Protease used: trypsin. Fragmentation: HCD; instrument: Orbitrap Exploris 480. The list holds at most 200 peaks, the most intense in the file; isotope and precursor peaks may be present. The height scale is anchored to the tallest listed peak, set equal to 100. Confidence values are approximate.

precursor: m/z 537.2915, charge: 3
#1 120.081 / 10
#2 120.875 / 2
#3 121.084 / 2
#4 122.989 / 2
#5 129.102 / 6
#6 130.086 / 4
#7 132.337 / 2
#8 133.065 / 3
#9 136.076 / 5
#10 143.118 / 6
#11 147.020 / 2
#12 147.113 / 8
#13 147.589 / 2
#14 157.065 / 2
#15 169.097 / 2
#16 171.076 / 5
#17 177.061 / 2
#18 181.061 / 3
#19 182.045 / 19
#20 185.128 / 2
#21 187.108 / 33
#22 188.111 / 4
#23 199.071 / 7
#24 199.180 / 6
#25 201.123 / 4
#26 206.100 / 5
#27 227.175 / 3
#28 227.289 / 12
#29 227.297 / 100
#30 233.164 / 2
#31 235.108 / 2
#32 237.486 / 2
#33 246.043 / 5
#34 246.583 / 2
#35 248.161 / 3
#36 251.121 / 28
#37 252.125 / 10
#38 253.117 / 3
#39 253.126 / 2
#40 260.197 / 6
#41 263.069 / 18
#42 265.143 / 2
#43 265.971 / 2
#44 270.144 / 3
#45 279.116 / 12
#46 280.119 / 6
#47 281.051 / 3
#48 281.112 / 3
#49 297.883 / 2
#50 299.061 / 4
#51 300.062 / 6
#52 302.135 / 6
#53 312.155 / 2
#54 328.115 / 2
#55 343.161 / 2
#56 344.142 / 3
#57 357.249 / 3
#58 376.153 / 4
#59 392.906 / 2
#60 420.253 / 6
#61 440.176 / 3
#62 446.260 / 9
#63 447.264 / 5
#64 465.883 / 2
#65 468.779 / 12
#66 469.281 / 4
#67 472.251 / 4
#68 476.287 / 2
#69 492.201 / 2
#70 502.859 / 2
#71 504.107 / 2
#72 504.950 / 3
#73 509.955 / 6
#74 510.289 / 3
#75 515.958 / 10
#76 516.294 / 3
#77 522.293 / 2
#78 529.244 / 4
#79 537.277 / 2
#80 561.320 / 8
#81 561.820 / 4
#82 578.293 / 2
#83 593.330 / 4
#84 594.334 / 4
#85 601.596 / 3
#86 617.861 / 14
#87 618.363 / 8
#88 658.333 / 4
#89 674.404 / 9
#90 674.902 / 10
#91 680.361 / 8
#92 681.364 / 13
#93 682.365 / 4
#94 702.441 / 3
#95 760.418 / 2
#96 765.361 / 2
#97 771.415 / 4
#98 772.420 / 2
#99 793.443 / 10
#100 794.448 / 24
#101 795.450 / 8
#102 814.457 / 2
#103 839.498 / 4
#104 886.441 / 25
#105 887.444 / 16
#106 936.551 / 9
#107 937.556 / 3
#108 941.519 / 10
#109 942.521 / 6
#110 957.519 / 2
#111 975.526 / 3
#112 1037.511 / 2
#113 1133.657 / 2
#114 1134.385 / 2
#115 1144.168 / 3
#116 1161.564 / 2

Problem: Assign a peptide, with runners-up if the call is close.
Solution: DM[+15.9949]LLANPHELSLLK (99%)

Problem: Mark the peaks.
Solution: 263.07 (b2), 617.86 (y11^2), 468.78 (y8^2), 515.96 (parent-CH4SO^3), 674.90 (y12^2 iso1), 936.55 (y8), 674.40 (y12^2), 147.11 (y1), 561.32 (y10^2), 618.36 (y11^2 iso1), 199.07 (b2-CH4SO), 129.10 (y1-H2O), 420.25 (y7^2), 260.20 (y2), 839.50 (y7), 561.82 (y10^2 iso1), 130.09 (y1-NH3), 376.15 (b3), 469.28 (y8^2 iso1), 937.56 (y8 iso1), 516.29 (parent-CH4SO^3 iso1), 702.44 (y6), 312.16 (b3-CH4SO)
Probable co-eluting peptide: MFLSFPTTK, charge 2, m/z 536.28; its peaks: 248.16 (y2), 279.12 (b2), 446.26 (y4), 593.33 (y5), 680.36 (y6), 793.44 (y7)